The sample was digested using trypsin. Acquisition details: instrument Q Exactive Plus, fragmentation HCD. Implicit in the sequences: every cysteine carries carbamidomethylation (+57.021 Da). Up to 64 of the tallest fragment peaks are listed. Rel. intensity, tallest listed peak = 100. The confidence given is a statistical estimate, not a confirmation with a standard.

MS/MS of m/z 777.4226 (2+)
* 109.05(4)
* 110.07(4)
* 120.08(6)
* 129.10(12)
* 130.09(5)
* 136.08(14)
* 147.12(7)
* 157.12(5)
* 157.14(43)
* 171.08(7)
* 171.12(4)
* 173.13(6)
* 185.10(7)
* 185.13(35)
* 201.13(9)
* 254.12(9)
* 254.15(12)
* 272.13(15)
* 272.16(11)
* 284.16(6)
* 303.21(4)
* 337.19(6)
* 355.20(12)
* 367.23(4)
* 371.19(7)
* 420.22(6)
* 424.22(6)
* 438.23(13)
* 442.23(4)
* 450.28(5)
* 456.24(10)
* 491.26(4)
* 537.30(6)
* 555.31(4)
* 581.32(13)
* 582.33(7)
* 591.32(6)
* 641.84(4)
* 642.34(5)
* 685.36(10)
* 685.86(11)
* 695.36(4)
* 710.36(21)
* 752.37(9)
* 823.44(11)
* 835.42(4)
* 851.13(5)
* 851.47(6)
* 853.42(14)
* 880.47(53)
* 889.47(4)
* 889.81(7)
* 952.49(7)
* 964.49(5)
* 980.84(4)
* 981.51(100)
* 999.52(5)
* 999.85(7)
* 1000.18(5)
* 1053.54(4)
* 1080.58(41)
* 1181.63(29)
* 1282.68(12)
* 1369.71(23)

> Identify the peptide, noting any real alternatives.
ALSTTVTGIEMFRK [99%]

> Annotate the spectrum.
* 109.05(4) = unknown
* 110.07(4) = unknown
* 120.08(6) = unknown
* 129.10(12) = unknown
* 130.09(5) = unknown
* 136.08(14) = unknown
* 147.12(7) = unknown
* 157.12(5) = unknown
* 157.14(43) = unknown
* 171.08(7) = unknown
* 171.12(4) = unknown
* 173.13(6) = unknown
* 185.10(7) = unknown
* 185.13(35) = unknown
* 201.13(9) = unknown
* 254.12(9) = unknown
* 254.15(12) = unknown
* 272.13(15) = unknown
* 272.16(11) = unknown
* 284.16(6) = unknown
* 303.21(4) = y2
* 337.19(6) = unknown
* 355.20(12) = b4-H2O
* 367.23(4) = unknown
* 371.19(7) = unknown
* 420.22(6) = unknown
* 424.22(6) = unknown
* 438.23(13) = unknown
* 442.23(4) = unknown
* 450.28(5) = y3
* 456.24(10) = b5-H2O
* 491.26(4) = y8++
* 537.30(6) = unknown
* 555.31(4) = b6-H2O
* 581.32(13) = y4
* 582.33(7) = unknown
* 591.32(6) = y10++
* 641.84(4) = y11++
* 642.34(5) = y11++ 13C
* 685.36(10) = y12++
* 685.86(11) = y12++ 13C
* 695.36(4) = b13-H2O++
* 710.36(21) = y5
* 752.37(9) = unknown
* 823.44(11) = y6
* 835.42(4) = unknown
* 851.13(5) = unknown
* 851.47(6) = unknown
* 853.42(14) = unknown
* 880.47(53) = y7
* 889.47(4) = unknown
* 889.81(7) = unknown
* 952.49(7) = unknown
* 964.49(5) = y8-NH3
* 980.84(4) = unknown
* 981.51(100) = y8
* 999.52(5) = unknown
* 999.85(7) = unknown
* 1000.18(5) = unknown
* 1053.54(4) = unknown
* 1080.58(41) = y9
* 1181.63(29) = y10
* 1282.68(12) = y11
* 1369.71(23) = y12

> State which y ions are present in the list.
y2, y3, y4, y5, y6, y7, y8, y9, y10, y11 and y12.

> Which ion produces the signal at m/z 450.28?
Identity of m/z 450.28: y3 - the last 3 residues (FRK), charge 1+.

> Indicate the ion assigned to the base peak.
Peak m/z 981.51 -> y8: the last 8 residues (TGIEMFRK), charge 1+.

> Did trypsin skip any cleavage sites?
Total missed: 1 (after R13).